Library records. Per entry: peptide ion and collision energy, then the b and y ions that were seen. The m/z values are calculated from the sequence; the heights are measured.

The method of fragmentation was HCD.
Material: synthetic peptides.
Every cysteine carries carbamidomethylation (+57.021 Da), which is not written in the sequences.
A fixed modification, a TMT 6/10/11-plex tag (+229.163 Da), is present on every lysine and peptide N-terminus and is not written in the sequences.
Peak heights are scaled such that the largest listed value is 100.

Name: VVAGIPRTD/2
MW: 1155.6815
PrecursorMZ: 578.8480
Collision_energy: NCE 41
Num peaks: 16
134.045 1 y1
235.092 6 y2
329.239 41 b1
391.194 1 y3
428.307 21 b2
461.805 17 b7²⁺
488.246 23 y4
499.344 21 b3
512.329 4 b8²⁺
556.366 100 b4
601.330 3 y5
658.352 10 y6
669.450 36 b5
729.389 18 y7
766.502 2 b6
828.457 33 y8

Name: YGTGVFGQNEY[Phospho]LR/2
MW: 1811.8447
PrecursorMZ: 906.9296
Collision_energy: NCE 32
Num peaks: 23
175.119 100 y1
288.203 13 y2
393.234 99 b1
450.255 39 b2
531.233 42 y3
551.303 44 b3
608.324 46 b4
660.275 19 y4
707.393 87 b5
774.318 23 y5
854.461 64 b6
911.482 25 b7
959.398 48 y7
1039.541 29 b8
1106.467 57 y8
1153.584 16 b9
1205.535 12 y9
1262.557 26 y10
1282.627 24 b10
1363.604 12 y11
1420.626 49 y12
1525.656 13 b11
1638.740 24 b12

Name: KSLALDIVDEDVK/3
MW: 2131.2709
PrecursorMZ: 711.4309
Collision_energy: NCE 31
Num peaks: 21
294.218 1 b1²⁺
376.276 22 y1
394.276 10 b3²⁺
429.794 10 b4²⁺
475.344 19 y2
486.336 13 b5²⁺
543.850 100 b6²⁺
590.371 15 y3
600.392 60 b7²⁺
649.926 40 b8²⁺
707.440 40 b9²⁺
719.414 19 y4
771.961 11 b10²⁺
829.474 22 b11²⁺
834.441 36 y5
879.008 5 b12²⁺
933.509 21 y6
1046.593 14 y7
1086.692 5 b6
1161.620 5 y8
1199.776 6 b7

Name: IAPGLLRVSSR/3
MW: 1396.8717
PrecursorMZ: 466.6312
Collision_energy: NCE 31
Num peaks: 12
175.119 40 y1
343.254 20 b1
349.183 30 y3
414.291 50 b2
448.251 60 y4
475.821 30 b7²⁺
492.801 30 y9²⁺
528.320 60 y10²⁺
568.366 100 b4
568.871 20 b9²⁺
612.387 40 b10²⁺
681.450 80 b5

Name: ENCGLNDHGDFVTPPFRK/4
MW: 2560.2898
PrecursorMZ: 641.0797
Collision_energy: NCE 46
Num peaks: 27
266.692 3 y2²⁺
359.213 66 b1
376.276 54 y1
388.753 6 y4²⁺
437.279 48 y5²⁺
473.256 56 b2
487.803 13 y6²⁺
510.619 3 y11³⁺
537.337 9 y7²⁺
585.264 7 b8²⁺
610.871 34 y8²⁺
613.775 6 b9²⁺
633.286 42 b3
668.385 8 y9²⁺
671.288 33 b10²⁺
690.308 100 b4
696.896 27 y10²⁺
744.822 3 b11²⁺
765.425 4 y11²⁺
803.392 25 b5
873.551 34 y5
917.435 15 b6
974.598 10 y6
1015.467 6 b16²⁺
1032.462 29 b7
1073.667 3 y7
1220.735 3 y8

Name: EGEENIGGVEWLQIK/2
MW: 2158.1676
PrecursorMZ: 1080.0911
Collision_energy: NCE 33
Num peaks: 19
359.213 29 b1
376.276 100 y1
489.360 56 y2
545.277 24 b3
617.418 40 y3
674.319 26 b4
730.502 22 y4
788.362 60 b5
901.446 46 b6
916.582 24 y5
958.468 17 b7
1015.489 24 b8
1045.624 26 y6
1114.558 30 b9
1243.600 36 b10
1258.736 47 y9
1371.820 12 y10
1485.863 14 y11
1542.764 23 b12